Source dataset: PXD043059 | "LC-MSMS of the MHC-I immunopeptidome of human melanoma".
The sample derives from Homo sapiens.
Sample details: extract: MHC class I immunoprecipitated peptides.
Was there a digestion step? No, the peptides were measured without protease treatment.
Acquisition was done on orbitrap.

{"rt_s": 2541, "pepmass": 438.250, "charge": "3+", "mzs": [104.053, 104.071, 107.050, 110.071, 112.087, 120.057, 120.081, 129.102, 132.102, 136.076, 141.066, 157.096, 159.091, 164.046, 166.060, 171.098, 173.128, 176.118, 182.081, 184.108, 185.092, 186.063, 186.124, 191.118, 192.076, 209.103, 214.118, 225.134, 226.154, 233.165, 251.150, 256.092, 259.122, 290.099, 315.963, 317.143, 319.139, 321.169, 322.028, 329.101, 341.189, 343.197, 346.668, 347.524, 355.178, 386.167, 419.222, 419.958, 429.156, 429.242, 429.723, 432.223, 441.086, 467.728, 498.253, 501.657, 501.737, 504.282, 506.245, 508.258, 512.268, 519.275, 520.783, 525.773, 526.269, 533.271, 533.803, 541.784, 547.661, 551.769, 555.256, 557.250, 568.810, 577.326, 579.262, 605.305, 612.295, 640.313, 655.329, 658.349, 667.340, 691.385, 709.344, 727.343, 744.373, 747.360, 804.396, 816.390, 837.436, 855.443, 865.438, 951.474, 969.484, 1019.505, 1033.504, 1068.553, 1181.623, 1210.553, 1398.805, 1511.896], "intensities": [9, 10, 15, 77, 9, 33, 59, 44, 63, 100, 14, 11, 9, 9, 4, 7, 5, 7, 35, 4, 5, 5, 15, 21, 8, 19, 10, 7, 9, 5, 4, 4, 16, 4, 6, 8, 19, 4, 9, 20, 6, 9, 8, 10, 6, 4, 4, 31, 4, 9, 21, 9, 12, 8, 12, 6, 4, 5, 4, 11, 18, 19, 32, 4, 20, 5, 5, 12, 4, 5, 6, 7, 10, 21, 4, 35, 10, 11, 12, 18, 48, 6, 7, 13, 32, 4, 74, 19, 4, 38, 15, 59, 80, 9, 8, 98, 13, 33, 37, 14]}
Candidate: SPRQGNSKNVLL (prob. 99%)
Explained intensity: 27%
Backbone bonds with an ion: 9 of 11
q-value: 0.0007
Protein: Nuclear receptor subfamily 1 group D member 1 (NR1D1, P20393)
Labelled peaks:
* 132.102 = y1+
* 185.092 = b2+
* 341.189 = b3+
* 171.098 = b3++
* 526.269 = b5+
* 640.313 = b6+
* 727.343 = b7+
* 855.443 = b8+
* 969.484 = b9+
* 1068.553 = b10+
* 1181.623 = b11+
* 508.258 = b5-H2O+
* 709.344 = b7-H2O+
* 355.178 = b7-H2O++
* 837.436 = b8-H2O+
* 419.222 = b8-H2O++
* 951.474 = b9-H2O+
* 525.773 = b10-H2O++
* 157.096 = a2+
* 429.242 = int(SKNV)
* 112.087 = immonium R-NH3